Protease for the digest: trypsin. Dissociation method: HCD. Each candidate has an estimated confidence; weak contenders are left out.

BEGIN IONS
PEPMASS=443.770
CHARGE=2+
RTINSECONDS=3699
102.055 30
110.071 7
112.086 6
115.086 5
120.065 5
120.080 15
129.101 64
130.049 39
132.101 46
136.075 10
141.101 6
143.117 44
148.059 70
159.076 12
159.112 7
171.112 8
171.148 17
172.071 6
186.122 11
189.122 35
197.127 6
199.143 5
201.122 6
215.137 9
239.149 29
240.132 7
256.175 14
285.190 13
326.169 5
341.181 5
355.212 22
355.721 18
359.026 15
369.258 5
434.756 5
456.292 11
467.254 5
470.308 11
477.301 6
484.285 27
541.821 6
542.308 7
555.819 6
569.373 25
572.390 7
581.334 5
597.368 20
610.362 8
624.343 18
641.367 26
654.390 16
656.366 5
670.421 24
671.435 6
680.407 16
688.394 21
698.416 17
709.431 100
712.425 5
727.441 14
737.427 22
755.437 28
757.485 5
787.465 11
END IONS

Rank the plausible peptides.
  VVREITGL - secure

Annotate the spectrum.
y1 at 132.10; y2 at 189.12; imm. E at 102.06; b7 at 755.44; b4 at 484.29; a5 at 569.37; a6 at 670.42; b7-H2O at 737.43; y6 at 688.39; b5 at 597.37; b6 at 698.42; a2 at 171.15; b6-H2O at 680.41; a7 at 727.44; y7 at 787.47; a4 at 456.29; y2-H2O at 171.11; imm. R-NH3 at 112.09; b2 at 199.14; b4-NH3 at 467.25

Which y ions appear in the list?
y1, y2, y6 and y7.

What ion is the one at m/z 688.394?
m/z 688.394 represents y6, namely the last 6 residues (REITGL), charge 1+.

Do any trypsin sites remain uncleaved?
The sequence shows 1: after R3.